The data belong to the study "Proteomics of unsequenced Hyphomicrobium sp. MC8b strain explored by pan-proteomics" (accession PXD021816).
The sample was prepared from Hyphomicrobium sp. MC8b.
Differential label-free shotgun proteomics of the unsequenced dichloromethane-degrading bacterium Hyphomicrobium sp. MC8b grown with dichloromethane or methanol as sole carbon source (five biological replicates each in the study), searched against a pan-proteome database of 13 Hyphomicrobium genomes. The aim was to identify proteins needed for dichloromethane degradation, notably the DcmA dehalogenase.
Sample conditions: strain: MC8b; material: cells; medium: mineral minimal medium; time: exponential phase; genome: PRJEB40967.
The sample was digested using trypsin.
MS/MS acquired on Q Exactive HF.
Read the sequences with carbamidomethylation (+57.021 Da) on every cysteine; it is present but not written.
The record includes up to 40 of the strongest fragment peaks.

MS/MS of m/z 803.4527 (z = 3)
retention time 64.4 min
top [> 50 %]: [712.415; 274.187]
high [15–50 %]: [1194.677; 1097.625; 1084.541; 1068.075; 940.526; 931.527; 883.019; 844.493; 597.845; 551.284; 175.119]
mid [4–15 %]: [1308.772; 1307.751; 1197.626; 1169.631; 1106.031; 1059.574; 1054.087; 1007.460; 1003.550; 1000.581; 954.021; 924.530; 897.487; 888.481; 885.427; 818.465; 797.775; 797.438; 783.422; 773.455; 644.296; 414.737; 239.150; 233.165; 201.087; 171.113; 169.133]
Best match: ASDVRDTSLRLPPGVAGTIVEVR - fairly high, 90%
Calculated monoisotopic mass: 2407.3183 Da
Mass error: +7.4 ppm
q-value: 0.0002
Source protein: DNA-directed RNA polymerase subunit beta (rpoB, N0BCF3)
Interpreted peaks:
* 175.119 = y1 +R
* 274.187 = y2 +V
* 773.455 = y7
* 844.493 = y8 +A
* 1000.581 = y10 +GV
* 1097.625 = y11 +P
* 1194.677 = y12 +P
* 597.845 = y12++
* 1307.751 = y13 +L
* 883.019 = y17++
* 940.526 = y18++ +D
* 712.415 = y20+++ +VR
* 644.296 = b6
* 551.284 = b10++
* 897.487 = b18++
* 954.021 = b19++ +I
* 1003.550 = b20++ +V
* 1068.075 = b21++ +E
* 931.527 = y18-H2O++
* 1084.541 = b10-NH3
* 1197.626 = b11-NH3
* 888.481 = b18-H2O++
* 1059.574 = b21-NH3++
* 797.438 = p-H2O+++
* 797.775 = p-NH3+++
* 171.113 = VA internal